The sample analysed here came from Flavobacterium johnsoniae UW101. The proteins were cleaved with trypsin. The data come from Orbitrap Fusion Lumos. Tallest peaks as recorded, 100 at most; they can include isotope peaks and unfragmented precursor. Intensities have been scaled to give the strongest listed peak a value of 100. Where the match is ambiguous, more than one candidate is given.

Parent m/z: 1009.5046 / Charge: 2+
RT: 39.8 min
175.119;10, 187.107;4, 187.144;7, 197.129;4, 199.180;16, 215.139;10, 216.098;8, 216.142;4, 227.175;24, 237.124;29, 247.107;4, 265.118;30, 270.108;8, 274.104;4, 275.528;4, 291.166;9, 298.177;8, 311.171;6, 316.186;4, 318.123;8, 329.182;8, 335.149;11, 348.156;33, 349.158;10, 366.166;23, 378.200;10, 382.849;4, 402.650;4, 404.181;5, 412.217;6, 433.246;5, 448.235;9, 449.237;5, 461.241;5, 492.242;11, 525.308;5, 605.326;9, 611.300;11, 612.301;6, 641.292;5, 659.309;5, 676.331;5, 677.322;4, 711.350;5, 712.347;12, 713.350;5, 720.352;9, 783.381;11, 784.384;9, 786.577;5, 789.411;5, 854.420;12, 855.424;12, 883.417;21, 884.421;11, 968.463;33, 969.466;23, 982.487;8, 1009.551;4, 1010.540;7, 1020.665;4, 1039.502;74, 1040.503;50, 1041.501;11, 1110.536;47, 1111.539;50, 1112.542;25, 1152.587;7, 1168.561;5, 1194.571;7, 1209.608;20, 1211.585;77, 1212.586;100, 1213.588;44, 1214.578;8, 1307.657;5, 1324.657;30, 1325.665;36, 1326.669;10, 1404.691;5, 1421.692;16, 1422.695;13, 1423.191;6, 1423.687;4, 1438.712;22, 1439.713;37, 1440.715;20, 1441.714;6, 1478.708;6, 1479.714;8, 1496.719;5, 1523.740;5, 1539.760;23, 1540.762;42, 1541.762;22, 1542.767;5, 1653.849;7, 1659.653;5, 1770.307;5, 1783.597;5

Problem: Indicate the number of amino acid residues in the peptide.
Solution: 18 residues long.

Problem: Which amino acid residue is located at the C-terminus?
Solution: That is arginine (R).

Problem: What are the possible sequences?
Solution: TYTLTNLTAANAATYIC(cam)R [almost certain]

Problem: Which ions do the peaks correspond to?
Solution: 175.12 y_1; 187.14 internal TL-CO; 197.13 internal TL-H2O; 215.14 internal TL; 216.10 internal TN; 237.12 a_2; 247.11 b_2-H2O; 265.12 b_2; 298.18 internal TLT-H2O; 311.17 internal LTN-H2O; 316.19 internal TLT; 318.12 y_2-NH3; 329.18 internal LTN; 335.15 y_2; 348.16 b_3-H2O; 349.16 b_3-H2O iso1; 366.17 b_3; 378.20 internal YTL; 448.24 y_3; 449.24 internal ATYI; 461.24 b_4-H2O; 611.30 y_4; 612.30 y_4 iso1; 676.33 b_6-H2O; 711.35 y_13-NH3 2+; 712.35 y_5; 713.35 y_5 iso1; 783.38 y_6; 784.38 y_6 iso1; 789.41 b_7-H2O; 854.42 y_7; 855.42 y_7 iso1; 968.46 y_8; 969.47 y_8 iso1; 1039.50 y_9; 1040.50 y_9 iso1; 1041.50 y_9 iso2; 1110.54 y_10; 1111.54 y_10 iso1; 1112.54 y_10 iso2; 1211.59 y_11; 1212.59 y_11 iso1; 1213.59 y_11 iso2; 1324.66 y_12; 1325.67 y_12 iso1; 1326.67 y_12 iso2; 1421.69 y_13-NH3; 1422.70 y_13-NH3 iso1; 1423.69 y_13-NH3 iso2; 1438.71 y_13; 1439.71 y_13 iso1; 1440.72 y_13 iso2; 1441.71 y_13 iso3; 1539.76 y_14